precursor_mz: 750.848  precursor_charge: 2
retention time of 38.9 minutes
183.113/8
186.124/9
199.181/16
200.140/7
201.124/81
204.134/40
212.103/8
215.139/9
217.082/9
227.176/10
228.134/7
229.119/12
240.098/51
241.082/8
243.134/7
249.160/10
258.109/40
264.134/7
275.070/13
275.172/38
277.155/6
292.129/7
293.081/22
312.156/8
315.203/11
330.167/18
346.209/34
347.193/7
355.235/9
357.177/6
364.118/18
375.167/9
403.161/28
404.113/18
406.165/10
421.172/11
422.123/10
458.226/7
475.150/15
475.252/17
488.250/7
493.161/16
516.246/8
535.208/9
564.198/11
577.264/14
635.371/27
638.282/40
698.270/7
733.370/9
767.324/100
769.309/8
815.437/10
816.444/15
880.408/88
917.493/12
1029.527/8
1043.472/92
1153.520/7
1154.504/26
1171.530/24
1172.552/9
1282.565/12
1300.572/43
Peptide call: TVEQYIEM(+31.99)EAAGK 90%
Modified residues: dioxidation on M8; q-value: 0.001; Source protein: Magnesium-chelatase 38 kDa subunit (bchI, Q93SW1); Species: Chlorobaculum tepidum; Precursor neutral mass: 1499.681 Da
Peak identities: 767.32 -> y(7) | 1043.47 -> y(9) | 880.41 -> y(8) | 201.12 -> b(2) | 240.10 -> int EQ-H2O | 1300.57 -> y(11) | 638.28 -> y(6) | 258.11 -> int EQ | 204.13 -> y(2) | 275.17 -> y(3) | 346.21 -> y(4) | 403.16 -> int EQY-H2O | 1154.50 -> y(10)-NH3 | 1171.53 -> y(10) | 293.08 -> int EM(+31.99) | 404.11 -> int EM(+31.99)E-H2O | 330.17 -> b(3) | 364.12 -> int M(+31.99)EA | 475.25 -> y(5) | 493.16 -> int EM(+31.99)EA | 577.26 -> y(10)-H2O²⁺ | 275.07 -> int EM(+31.99)-H2O | 229.12 -> int VE | 1282.57 -> y(11)-H2O | 421.17 -> int EQY | 422.12 -> int EM(+31.99)E | 249.16 -> int YI-CO | 406.17 -> int IEM(+31.99) | 215.14 -> int IE-CO | 535.21 -> int IEM(+31.99)E | 186.12 -> y(2)-H2O | 312.16 -> b(3)-H2O | 183.11 -> b(2)-H2O | 264.13 -> int QY-CO | 1153.52 -> y(10)-H2O | 458.23 -> b(4) | 292.13 -> int QY | 243.13 -> int IE | 357.18 -> int VEQ | 277.16 -> int YI

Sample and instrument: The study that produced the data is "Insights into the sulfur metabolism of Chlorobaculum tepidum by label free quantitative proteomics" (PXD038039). The sample originates from Chlorobaculum tepidum TLS. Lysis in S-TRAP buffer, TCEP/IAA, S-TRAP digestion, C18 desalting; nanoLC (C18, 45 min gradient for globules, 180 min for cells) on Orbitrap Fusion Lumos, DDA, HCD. Sample details: material: extracellular sulfur globules; time: 40 hours post incubation. The proteins were cleaved with trypsin. Fragmented using HCD.